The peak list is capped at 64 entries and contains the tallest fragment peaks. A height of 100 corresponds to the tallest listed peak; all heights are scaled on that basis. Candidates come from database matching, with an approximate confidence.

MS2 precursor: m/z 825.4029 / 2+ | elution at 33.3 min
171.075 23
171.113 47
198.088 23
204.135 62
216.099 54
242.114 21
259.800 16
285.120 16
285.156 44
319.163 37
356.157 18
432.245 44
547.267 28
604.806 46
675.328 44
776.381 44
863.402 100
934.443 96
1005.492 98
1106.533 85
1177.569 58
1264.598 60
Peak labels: 204.135 -> y2 | 319.163 -> y3 | 432.245 -> y4 | 547.267 -> y5 | 675.328 -> y7 | 776.381 -> y8 | 863.402 -> y9 | 934.443 -> y10 | 1005.492 -> y11 | 1106.533 -> y12 | 1177.569 -> y13 | 1264.598 -> y14 | 171.113 -> b2 | 285.156 -> b3 | 198.088 -> int. NT-H2O | 216.099 -> int. NT
Proposed sequence: VANTSATAASTGADLN[+0.9840]GK
Confidence in the match: secure, 99%
PTMs: deamidation on N16
Theoretical neutral mass: 1648.7904 Da
Precursor error: +0.5 ppm
Bonds covered: 14 of 17
From protein: Xanthine dehydrogenase, subunit B (xdhB, Q1LPZ8)
Location: 522-539
Neutral mass: 1648.791 Da
Order taken from the database: V1-A2, G12-A13, G17-K18

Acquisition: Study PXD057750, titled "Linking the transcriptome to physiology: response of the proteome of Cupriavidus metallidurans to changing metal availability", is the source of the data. The sample comes from Cupriavidus metallidurans CH34. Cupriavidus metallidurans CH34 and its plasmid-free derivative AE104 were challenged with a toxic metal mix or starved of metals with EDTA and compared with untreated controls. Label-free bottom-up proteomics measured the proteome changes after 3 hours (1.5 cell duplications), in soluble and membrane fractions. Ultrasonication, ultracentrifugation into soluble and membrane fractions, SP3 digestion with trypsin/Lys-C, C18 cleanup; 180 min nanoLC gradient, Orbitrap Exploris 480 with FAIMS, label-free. Conditions of this sample: medium: Tris-buffered mineral salt medium with sodium gluconate. enzyme=trypsin. Instrument and fragmentation method: Orbitrap Exploris 480, HCD.